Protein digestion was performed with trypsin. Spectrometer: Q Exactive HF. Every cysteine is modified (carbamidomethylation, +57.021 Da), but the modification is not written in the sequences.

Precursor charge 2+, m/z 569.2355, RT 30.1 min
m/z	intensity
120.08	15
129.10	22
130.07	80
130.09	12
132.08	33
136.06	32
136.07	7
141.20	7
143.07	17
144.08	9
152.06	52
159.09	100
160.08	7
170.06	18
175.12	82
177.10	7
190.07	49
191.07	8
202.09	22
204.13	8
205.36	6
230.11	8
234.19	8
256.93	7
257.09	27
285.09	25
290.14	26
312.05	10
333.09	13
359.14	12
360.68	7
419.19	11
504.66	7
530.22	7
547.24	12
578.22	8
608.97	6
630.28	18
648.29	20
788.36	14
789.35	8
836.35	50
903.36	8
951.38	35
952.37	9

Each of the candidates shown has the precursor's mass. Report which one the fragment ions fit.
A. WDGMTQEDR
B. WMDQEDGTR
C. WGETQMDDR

WDGMTQEDR, choice A. b and y ions that find a matching peak: 8 for A, 2 for B and 3 for C.

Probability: 0.99
Fragment matches:
159.09	immonium W
175.12	y1
836.35	y7
951.38	y8
290.14	y2
648.29	y5
630.28	y5-H2O
547.24	y4
359.14	b3
419.19	y3
530.22	y4-NH3